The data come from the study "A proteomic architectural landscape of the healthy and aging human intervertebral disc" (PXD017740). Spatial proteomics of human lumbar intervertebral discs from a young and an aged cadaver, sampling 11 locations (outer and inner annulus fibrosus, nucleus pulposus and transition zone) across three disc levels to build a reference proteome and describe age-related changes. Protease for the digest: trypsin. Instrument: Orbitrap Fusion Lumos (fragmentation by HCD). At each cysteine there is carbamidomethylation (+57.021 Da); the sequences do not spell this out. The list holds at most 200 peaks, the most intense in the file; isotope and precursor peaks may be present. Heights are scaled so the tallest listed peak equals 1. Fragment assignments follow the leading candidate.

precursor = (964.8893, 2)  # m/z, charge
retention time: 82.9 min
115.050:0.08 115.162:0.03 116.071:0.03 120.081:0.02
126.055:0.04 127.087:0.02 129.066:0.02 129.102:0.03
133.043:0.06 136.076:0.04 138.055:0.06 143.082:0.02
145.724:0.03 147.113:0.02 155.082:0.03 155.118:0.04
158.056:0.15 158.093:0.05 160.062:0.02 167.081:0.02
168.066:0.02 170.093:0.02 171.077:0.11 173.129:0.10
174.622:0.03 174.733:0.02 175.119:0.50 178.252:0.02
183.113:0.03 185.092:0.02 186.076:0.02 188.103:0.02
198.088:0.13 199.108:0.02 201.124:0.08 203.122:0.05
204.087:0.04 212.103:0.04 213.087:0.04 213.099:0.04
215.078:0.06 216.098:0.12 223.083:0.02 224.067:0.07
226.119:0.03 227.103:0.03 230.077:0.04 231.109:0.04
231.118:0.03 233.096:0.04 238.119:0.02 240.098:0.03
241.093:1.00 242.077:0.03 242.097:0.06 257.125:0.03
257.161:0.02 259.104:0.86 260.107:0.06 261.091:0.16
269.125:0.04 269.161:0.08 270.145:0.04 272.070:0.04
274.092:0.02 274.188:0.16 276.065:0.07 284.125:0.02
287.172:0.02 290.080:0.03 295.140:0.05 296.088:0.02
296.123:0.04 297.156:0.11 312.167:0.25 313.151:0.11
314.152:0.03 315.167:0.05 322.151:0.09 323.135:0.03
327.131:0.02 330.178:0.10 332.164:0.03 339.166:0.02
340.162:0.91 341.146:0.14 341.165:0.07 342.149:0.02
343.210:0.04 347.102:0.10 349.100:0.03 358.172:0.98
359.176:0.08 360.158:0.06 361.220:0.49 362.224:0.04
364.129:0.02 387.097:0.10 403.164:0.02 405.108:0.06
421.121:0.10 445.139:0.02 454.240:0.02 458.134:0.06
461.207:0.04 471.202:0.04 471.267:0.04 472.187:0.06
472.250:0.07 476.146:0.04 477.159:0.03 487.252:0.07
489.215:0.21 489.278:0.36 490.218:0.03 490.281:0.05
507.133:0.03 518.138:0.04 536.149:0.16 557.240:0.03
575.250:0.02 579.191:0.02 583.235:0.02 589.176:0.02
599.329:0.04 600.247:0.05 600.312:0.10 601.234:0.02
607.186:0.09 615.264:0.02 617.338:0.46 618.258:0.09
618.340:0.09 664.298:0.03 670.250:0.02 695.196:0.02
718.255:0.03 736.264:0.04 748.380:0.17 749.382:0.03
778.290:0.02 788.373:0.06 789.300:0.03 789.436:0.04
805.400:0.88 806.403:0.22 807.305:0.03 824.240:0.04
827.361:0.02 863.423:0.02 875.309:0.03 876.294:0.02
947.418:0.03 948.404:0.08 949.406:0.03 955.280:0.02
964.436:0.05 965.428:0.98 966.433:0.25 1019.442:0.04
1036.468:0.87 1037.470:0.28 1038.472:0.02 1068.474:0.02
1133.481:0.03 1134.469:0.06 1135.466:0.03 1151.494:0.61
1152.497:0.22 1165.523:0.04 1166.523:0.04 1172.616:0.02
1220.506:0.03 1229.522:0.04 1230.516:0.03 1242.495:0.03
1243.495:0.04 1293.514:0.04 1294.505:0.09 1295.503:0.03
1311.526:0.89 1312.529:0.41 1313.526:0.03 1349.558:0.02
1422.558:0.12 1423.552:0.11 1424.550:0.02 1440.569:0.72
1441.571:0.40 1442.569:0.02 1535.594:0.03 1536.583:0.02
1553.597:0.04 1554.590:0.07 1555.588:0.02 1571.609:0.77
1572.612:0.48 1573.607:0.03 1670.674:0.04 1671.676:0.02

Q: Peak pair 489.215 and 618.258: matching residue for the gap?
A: Gap: 129.043 | Match: glutamate (E) | Residue mass: 129.043

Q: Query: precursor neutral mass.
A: Evaluating 2 × (m/z − 1.00728) gives 1927.764 Da.

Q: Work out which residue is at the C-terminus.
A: R (arginine).

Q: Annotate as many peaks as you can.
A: {"133.043": "immonium C(cam)", "158.056": "b1", "158.093": "y1-NH3", "173.129": "int TV-CO", "175.119": "y1", "183.113": "int TV-H2O", "188.103": "int QS-CO", "198.088": "int QS-H2O", "201.124": "int TV", "203.122": "int VM-CO", "216.098": "int QS", "231.109": "a2", "231.118": "int VM", "233.096": "int ME-CO", "241.093": "b2-H2O", "242.077": "b2-NH3", "242.097": "b2-H2O isotope", "257.125": "int QQ", "257.161": "y2-NH3", "259.104": "b2", "260.107": "int MQ", "261.091": "int ME", "272.070": "int EC-H2O", "274.188": "y2", "276.065": "int CD", "290.080": "int EC", "297.156": "int QSV-H2O", "314.152": "int TVM-H2O", "315.167": "int QSV", "330.178": "a3", "332.164": "int TVM", "340.162": "b3-H2O", "341.146": "b3-NH3", "341.165": "b3-H2O isotope", "342.149": "int VME-H2O", "343.210": "y3-H2O", "347.102": "int CDA", "349.100": "int CGM", "358.172": "b3", "359.176": "b3 isotope", "360.158": "int VME", "361.220": "y3", "362.224": "y3 isotope", "387.097": "int ECD-H2O", "405.108": "int ECD", "421.121": "int MEC", "461.207": "int TVME", "471.202": "b4-H2O", "471.267": "y4-H2O", "472.187": "b4-NH3", "472.250": "y4-NH3", "476.146": "int ECDA", "477.159": "int CGMQ", "489.215": "b4", "489.278": "y4", "490.218": "b4 isotope", "490.281": "y4 isotope", "507.133": "int CDAC", "536.149": "int MECD", "599.329": "y5-H2O", "600.247": "b5-H2O", "600.312": "y5-NH3", "601.234": "b5-NH3", "617.338": "y5", "618.258": "b5", "618.340": "y5 isotope", "748.380": "y6", "749.382": "y6 isotope", "778.290": "b6", "788.373": "y7-NH3", "805.400": "y7", "806.403": "y7 isotope", "875.309": "b7-H2O", "876.294": "b7-NH3", "947.418": "y8-H2O", "948.404": "y8-NH3", "949.406": "y8-NH3 isotope", "1019.442": "y9-NH3", "1036.468": "y9", "1037.470": "y9 isotope", "1038.472": "y9 2nd isotope", "1133.481": "y10-H2O", "1134.469": "y10-NH3", "1135.466": "y10-NH3 isotope", "1151.494": "y10", "1152.497": "y10 isotope", "1293.514": "y11-H2O", "1294.505": "y11-NH3", "1295.503": "y11-NH3 isotope", "1311.526": "y11", "1312.529": "y11 isotope", "1313.526": "y11 2nd isotope", "1422.558": "y12-H2O", "1423.552": "y12-H2O isotope", "1424.550": "y12-H2O 2nd isotope", "1440.569": "y12", "1441.571": "y12 isotope", "1442.569": "y12 2nd isotope", "1553.597": "y13-H2O", "1554.590": "y13-NH3", "1555.588": "y13-NH3 isotope", "1571.609": "y13", "1572.612": "y13 isotope", "1573.607": "y13 2nd isotope", "1670.674": "y14", "1671.676": "y14 isotope"}

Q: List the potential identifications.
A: [Carbamyl]-NTVMECDACGMQQSVR (90%)

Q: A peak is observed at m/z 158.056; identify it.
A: m/z 158.056 = b1; the first residue (N), charge 1+.

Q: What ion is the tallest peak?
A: That's b2-H2O at m/z 241.093, in other words the first 2 residues (NT), charge 1+ after loss of water.